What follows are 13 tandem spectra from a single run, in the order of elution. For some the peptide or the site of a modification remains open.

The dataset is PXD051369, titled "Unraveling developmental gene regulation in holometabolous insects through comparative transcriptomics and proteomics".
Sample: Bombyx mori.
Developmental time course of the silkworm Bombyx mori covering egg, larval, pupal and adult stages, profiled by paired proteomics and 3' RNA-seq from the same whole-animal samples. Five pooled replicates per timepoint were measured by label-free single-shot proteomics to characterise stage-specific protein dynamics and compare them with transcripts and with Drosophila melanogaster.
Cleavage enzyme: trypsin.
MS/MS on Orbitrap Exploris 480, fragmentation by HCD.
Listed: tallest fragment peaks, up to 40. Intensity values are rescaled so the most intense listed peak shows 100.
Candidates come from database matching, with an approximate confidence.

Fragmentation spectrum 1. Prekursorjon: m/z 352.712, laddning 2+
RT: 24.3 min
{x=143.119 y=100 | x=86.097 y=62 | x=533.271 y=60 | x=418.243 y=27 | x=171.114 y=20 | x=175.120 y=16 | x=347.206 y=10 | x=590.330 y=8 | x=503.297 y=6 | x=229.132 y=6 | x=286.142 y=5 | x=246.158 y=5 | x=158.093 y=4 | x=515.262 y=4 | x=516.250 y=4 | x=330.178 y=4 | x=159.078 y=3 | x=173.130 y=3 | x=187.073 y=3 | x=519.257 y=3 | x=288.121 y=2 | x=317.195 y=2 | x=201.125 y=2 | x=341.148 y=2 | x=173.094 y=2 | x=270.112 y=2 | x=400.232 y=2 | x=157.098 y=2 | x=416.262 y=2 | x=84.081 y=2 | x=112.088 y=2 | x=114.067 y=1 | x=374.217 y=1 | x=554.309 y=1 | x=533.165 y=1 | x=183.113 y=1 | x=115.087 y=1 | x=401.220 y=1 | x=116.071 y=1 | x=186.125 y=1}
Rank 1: LSSVAAR at M+1
Confidence: very strong, 99%
Monoisotopic mass: 702.4024 Da
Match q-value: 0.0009
Observed mass: 703.409 Da (M+1 peak)
Ions assigned:
- 175.12: y1
- 246.16: y2
- 317.20: y3
- 416.26: y4
- 503.30: y5
- 590.33: y6
- 201.13: b2
- 158.09: y1-NH3
- 229.13: y2-NH3
- 183.11: b2-H2O
- 173.13: a2
- 86.10: Imm-L/I
- 112.09: Imm-R-NH3

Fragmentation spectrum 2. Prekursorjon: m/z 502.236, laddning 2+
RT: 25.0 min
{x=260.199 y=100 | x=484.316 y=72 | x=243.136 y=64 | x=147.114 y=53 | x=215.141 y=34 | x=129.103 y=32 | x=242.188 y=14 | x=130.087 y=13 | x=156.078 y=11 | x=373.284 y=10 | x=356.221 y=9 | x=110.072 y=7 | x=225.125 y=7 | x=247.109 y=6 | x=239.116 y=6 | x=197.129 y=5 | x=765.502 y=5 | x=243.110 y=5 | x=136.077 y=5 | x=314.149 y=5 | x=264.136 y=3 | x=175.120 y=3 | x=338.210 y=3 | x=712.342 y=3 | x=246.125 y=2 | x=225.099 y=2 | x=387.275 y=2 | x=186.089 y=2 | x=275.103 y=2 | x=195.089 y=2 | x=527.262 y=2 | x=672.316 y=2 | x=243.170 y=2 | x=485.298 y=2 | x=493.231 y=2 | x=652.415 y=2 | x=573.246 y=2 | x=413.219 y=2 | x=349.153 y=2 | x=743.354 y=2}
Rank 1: QYGQNVASH
Confidence: strong, 90%
Monoisotopic mass: 1002.4519 Da
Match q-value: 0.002
Source protein: Egg-specific protein (693022, Q17219)
Location: 453-461
Observed mass: 1002.457 Da
Termini: one end was not made by the enzyme
Ions assigned:
- 156.08: y1
- 243.11: y2
- 314.15: y3
- 413.22: y4
- 527.26: y5
- 264.14: y5++
- 712.34: y7
- 349.15: b3
- 225.10: y2-H2O
- 275.10: b2-NH3
- 573.25: b5-H2O
- 672.32: b6-H2O
- 743.35: b7-H2O
- 493.23: p-H2O++
- 110.07: Imm-H
- 136.08: Imm-Y

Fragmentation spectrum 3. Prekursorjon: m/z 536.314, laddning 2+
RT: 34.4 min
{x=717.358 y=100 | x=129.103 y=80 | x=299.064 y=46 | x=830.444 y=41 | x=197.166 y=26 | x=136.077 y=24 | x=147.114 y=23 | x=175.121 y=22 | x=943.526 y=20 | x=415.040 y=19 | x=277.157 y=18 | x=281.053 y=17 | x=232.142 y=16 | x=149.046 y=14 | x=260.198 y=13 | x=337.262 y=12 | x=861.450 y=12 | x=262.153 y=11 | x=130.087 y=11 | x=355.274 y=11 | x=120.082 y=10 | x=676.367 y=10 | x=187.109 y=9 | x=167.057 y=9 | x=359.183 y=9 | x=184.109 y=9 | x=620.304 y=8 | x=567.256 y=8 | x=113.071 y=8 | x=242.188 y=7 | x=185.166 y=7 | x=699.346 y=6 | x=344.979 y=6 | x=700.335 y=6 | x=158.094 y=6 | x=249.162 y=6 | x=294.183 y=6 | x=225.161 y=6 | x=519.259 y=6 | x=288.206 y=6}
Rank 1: KLLPTQESR
Confidence: very strong, 99%
Monoisotopic mass: 1070.6084 Da
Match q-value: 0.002
Observed mass: 1070.613 Da
Termini: one end was not made by the enzyme
Ions assigned:
- 175.12: y1
- 262.15: y2
- 519.26: y4
- 620.30: y5
- 717.36: y6
- 359.18: y6++
- 830.44: y7
- 943.53: y8
- 242.19: b2
- 355.27: b3
- 158.09: y1-NH3
- 699.35: y6-H2O
- 700.34: y6-NH3
- 225.16: b2-NH3
- 337.26: b3-H2O

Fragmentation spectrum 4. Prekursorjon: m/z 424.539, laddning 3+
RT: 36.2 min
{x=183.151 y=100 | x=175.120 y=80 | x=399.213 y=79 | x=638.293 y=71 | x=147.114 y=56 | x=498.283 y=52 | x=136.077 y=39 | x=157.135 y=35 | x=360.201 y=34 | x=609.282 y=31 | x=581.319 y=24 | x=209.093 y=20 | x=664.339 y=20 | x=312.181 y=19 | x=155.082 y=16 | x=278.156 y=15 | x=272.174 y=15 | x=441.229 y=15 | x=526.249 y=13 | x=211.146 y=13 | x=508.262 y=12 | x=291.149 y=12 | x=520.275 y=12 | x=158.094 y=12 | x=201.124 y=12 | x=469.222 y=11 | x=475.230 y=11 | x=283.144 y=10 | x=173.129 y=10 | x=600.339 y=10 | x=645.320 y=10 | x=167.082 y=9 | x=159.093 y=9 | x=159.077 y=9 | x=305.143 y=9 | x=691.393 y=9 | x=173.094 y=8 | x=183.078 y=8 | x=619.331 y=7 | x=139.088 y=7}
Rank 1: KN(-17.03)GWGTM(+15.99)VSHR
Confidence: moderate, 75%
Observed mass: 1270.595 Da
Ions assigned:
- 175.12: y1
- 312.18: y2
- 399.21: y3
- 498.28: y4
- 645.32: y5
- 283.14: b3
- 469.22: b4
- 526.25: b5
- 158.09: y1-NH3
- 581.32: y5-CH4SO
- 209.09: b2-NH3
- 609.28: b6-H2O
- 305.14: b6-H2O++
- 441.23: a4
- 159.09: Imm-W

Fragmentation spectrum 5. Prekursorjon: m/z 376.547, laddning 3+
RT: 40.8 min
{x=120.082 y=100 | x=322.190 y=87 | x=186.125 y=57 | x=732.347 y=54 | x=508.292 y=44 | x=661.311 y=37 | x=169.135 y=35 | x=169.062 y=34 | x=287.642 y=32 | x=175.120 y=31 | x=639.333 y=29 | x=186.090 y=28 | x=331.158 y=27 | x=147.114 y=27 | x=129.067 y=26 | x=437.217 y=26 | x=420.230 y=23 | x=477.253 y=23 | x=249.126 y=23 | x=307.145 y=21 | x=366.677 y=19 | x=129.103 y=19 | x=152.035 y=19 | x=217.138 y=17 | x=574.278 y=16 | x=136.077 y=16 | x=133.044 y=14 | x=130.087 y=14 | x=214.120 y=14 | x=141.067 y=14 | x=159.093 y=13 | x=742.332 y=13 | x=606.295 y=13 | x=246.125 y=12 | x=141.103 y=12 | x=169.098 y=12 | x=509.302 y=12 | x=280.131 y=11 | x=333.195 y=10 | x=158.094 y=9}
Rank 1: KHTELVSWK
Confidence: very weak, 35%
Observed mass: 1126.619 Da
Ions assigned:
- 147.11: y1
- 333.20: y2
- 420.23: y3
- 129.10: y1-H2O
- 130.09: y1-NH3
- 159.09: Imm-W

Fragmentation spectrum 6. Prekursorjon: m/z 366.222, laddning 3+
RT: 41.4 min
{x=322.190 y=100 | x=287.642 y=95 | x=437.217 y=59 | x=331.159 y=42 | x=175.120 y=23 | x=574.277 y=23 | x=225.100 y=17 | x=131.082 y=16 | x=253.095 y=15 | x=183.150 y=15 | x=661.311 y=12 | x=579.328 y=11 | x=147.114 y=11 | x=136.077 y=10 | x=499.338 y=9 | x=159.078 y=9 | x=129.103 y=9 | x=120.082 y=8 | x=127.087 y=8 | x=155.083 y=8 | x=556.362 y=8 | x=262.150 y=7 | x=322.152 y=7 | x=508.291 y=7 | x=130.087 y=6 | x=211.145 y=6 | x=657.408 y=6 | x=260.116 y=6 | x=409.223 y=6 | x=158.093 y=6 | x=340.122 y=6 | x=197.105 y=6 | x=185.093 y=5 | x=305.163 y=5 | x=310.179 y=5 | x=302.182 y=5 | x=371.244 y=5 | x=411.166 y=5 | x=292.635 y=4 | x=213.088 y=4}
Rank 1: PITQTGPVRK
Confidence: moderate, 80%
Observed mass: 1095.644 Da
Ions assigned:
- 147.11: y1
- 499.34: y4
- 556.36: y5
- 657.41: y6
- 211.15: b2
- 129.10: y1-H2O
- 130.09: y1-NH3
- 183.15: a2

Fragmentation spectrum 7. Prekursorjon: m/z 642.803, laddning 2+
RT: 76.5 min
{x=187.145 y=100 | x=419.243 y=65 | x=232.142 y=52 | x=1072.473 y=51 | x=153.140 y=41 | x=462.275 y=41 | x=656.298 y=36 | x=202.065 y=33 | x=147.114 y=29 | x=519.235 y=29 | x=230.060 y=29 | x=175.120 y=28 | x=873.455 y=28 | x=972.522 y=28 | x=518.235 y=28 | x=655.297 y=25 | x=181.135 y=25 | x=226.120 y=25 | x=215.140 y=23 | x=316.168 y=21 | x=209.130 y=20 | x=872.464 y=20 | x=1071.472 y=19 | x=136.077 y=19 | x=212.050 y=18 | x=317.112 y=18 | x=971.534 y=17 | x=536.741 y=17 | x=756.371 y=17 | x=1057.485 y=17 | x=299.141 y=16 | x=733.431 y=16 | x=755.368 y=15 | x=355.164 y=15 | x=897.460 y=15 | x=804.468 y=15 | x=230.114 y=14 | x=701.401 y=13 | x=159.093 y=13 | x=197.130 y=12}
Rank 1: TLSNDVHGNDGR
Confidence: moderate, 75%
Observed mass: 1283.591 Da
Ions assigned:
- 175.12: y1
- 232.14: y2
- 518.24: y5
- 655.30: y6
- 215.14: b2
- 197.13: b2-H2O
- 187.15: a2
- 317.11: int SND

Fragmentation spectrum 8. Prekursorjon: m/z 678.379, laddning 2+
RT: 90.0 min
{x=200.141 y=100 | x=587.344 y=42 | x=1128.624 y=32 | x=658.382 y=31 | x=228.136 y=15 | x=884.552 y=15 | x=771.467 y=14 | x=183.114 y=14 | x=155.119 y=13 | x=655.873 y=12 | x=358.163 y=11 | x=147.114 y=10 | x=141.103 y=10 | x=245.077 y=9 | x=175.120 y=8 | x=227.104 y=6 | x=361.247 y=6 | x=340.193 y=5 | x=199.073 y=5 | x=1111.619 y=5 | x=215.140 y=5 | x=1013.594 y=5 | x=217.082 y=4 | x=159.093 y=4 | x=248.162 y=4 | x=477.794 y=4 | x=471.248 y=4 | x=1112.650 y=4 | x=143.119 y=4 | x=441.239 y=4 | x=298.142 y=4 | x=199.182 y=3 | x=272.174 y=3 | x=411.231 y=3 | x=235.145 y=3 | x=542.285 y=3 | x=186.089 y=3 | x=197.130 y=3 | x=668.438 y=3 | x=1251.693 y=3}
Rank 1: NIN(+0.98)ELIAPELTK
Confidence: very strong, 99%
Monoisotopic mass: 1354.7344 Da
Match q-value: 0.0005
Observed mass: 1354.743 Da
Ions assigned:
- 147.11: y1
- 248.16: y2
- 361.25: y3
- 587.34: y5
- 658.38: y6
- 771.47: y7
- 884.55: y8
- 1013.59: y9
- 1128.62: y10
- 228.14: b2
- 200.14: a2
- 197.13: int LT-H2O
- 215.14: int LT
- 217.08: int N(+0.98)E-CO
- 227.10: int PE
- 245.08: int N(+0.98)E
- 298.14: int APE
- 358.16: int IN(+0.98)E
- 441.24: int PELT
- 471.25: int IN(+0.98)EL

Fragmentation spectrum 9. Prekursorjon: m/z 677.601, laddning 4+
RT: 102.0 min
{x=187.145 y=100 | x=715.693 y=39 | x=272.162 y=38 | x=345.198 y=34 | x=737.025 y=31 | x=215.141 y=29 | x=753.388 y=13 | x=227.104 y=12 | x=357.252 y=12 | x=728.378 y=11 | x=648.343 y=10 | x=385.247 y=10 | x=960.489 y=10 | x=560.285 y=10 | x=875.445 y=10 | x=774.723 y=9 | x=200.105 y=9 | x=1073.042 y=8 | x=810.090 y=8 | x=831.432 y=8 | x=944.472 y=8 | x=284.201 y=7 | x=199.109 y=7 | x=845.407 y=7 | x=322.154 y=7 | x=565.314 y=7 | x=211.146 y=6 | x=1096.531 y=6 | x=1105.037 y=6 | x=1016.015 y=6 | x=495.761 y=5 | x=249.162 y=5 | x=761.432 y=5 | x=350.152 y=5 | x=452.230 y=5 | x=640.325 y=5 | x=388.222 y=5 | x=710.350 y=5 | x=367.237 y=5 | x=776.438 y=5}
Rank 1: TLGILPEIGFQM(+15.99)RDEVSDNRFPR at M+1
Confidence: strong, 85%
Other contenders: TLGILP(+15.99)EIGFQMRDEVSDNRFPR at M+1 [very weak, 5%]
Localization is not certain.
Monoisotopic mass: 2705.3595 Da
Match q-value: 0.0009
Observed mass: 2706.375 Da (M+1 peak)
Ions assigned under the best match:
- 345.20: y5++
- 495.76: y8++
- 560.29: y9++
- 1105.04: y18++
- 737.03: y18+++
- 774.72: y19+++
- 215.14: b2
- 272.16: b3
- 385.25: b4
- 367.24: b4-H2O
- 187.15: a2
- 357.25: a4
- 199.11: int PE-CO
- 211.15: int LP
- 227.10: int PE
- 284.20: int LGI

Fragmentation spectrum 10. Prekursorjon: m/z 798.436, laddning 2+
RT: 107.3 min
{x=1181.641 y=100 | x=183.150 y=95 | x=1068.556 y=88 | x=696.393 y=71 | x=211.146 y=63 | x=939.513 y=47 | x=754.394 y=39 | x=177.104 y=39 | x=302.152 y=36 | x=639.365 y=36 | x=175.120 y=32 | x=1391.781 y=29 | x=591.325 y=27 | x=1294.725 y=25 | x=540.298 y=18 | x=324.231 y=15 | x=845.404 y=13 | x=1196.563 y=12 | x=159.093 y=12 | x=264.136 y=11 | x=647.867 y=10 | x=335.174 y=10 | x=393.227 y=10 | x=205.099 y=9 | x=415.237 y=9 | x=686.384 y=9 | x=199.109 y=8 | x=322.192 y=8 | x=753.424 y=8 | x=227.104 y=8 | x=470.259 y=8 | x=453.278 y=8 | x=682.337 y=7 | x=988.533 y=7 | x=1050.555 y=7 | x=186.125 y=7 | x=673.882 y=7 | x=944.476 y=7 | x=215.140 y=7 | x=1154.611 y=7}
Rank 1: GFPIIEK(+57.02)DVFAFR
Confidence: moderate, 75%
Observed mass: 1594.857 Da
Ions assigned:
- 175.12: y1
- 322.19: y2
- 393.23: y3
- 540.30: y4
- 639.37: y5
- 754.39: y6
- 939.51: y7
- 470.26: y7++
- 1068.56: y8
- 1181.64: y9
- 591.33: y9++
- 1294.73: y10
- 647.87: y10++
- 1391.78: y11
- 696.39: y11++
- 205.10: b2
- 302.15: b3
- 415.24: b4
- 177.10: a2
- 183.15: int PI-CO
- 211.15: int PI
- 324.23: int PII
- 453.28: int PIIE
- 753.42: int PIIEK(+57.02)D

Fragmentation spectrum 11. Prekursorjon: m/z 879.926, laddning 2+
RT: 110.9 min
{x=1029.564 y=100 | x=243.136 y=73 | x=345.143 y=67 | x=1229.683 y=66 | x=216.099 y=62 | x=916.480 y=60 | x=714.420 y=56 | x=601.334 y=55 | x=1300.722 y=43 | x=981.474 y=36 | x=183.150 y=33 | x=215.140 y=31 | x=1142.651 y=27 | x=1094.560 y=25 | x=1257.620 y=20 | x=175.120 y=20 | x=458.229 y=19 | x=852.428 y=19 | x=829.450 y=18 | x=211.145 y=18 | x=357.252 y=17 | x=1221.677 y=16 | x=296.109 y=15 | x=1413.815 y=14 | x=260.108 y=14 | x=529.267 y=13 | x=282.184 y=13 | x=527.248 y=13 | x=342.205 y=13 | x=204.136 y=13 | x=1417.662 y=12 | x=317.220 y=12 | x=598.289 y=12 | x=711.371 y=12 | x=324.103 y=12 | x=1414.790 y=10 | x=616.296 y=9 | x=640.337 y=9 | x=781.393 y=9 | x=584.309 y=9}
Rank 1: LEVC(+57.02)YIEAN(-17.03)GFYLGK
Confidence: moderate, 70%
Observed mass: 1757.837 Da
Ions assigned:
- 204.14: y2
- 317.22: y3
- 781.39: y7
- 852.43: y8
- 981.47: y9
- 1094.56: y10
- 1257.62: y11
- 1417.66: y12
- 243.14: b2
- 342.21: b3
- 215.14: a2

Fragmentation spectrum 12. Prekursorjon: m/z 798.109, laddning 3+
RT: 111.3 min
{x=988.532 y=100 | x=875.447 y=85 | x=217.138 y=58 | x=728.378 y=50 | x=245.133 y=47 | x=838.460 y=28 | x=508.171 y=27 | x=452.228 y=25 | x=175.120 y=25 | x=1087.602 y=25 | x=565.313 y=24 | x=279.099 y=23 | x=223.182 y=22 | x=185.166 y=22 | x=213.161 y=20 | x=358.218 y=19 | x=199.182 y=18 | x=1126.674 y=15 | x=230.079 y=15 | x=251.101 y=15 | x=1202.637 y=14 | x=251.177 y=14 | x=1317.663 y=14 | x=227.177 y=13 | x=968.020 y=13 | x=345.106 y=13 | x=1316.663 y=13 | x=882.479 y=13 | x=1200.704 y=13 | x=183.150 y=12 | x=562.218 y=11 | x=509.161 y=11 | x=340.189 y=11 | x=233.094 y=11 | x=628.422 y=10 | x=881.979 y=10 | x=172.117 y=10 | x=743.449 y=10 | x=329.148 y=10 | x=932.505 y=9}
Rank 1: MIIVATSPYSQSELKDILNIR at M+1
Confidence: very strong, 99%
Monoisotopic mass: 2390.2879 Da
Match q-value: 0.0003
Source protein: RuvB-like helicase (A0A8R2AI03)
Location: 353-373
Observed mass: 2391.305 Da (M+1 peak)
Ions assigned:
- 175.12: y1
- 628.42: y5
- 743.45: y6
- 1200.70: y10
- 838.46: y14++
- 881.98: y15++
- 932.51: y16++
- 968.02: y17++
- 245.13: b2
- 358.22: b3
- 217.14: a2
- 882.48: y15++ isotope

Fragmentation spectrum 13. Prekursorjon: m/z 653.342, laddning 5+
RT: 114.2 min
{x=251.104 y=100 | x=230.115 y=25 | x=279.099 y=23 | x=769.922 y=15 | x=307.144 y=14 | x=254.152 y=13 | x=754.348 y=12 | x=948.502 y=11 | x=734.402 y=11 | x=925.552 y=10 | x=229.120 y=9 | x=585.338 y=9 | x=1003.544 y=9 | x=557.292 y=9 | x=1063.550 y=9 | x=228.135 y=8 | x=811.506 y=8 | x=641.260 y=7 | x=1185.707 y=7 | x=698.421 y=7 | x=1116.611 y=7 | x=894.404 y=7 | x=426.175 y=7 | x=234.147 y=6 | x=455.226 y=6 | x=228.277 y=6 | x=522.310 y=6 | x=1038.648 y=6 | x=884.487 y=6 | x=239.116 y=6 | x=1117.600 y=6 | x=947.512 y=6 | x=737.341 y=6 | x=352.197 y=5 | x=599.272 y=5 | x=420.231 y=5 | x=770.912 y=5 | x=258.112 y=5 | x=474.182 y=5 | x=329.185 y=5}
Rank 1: DYFTNLASLLTQEDIALTHFNLK(+57.02)HLC(+57.02)K
Confidence: very weak, 35%
Observed mass: 3261.674 Da
Ions assigned:
- 307.14: y2
- 420.23: y3
- 557.29: y4
- 1116.61: y8
- 734.40: y11++
- 769.92: y12++
- 948.50: y15++
- 279.10: b2
- 426.18: b3
- 641.26: b5
- 754.35: b6
- 894.40: b8-H2O
- 251.10: a2
- 228.14: int NL
- 229.12: int DI
- 230.12: int TQ
- 239.12: int TH
- 258.11: int QE
- 329.19: int TNL